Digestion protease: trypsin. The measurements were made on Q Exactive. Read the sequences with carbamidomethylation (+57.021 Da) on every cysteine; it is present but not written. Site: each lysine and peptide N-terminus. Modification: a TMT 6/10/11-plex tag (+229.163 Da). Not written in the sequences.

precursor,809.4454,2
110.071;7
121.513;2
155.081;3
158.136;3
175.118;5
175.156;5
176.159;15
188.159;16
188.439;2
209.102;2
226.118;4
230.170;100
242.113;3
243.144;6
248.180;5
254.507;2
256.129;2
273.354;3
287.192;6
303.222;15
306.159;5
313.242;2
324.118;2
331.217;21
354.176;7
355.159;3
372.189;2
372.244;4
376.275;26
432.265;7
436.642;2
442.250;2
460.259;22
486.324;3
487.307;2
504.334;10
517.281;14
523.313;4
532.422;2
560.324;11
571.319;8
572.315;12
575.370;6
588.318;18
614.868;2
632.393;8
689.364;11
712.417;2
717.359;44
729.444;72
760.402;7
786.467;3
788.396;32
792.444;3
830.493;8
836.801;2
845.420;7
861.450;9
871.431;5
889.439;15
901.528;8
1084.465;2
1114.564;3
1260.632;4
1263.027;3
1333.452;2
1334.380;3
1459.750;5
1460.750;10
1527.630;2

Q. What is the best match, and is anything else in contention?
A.
* TEGAEATPGAQK (0.99)

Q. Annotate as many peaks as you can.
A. PG internal 155.08; PGA internal 226.12; tag ion 230.17; TPG internal 256.13; a1 303.22; b1 331.22; PGAQ internal 354.18; y1 376.28; a2 432.27; b2-18 442.25; b2 460.26; y2-18 486.32; y2-17 487.31; y2 504.33; b3 517.28; a4 560.32; y3 575.37; b4 588.32; y4 632.39; a5 689.36; y5-17 712.42; b5 717.36; y5 729.44; a6 760.40; b6 788.40; y6 830.49; a7 861.45; b7-18 871.43; b7 889.44; y7 901.53; b10 1114.56

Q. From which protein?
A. Gamma-interferon-inducible protein 16 (IFI16, Q16666), residues 117 to 128.

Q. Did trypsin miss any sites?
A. No missed cleavages.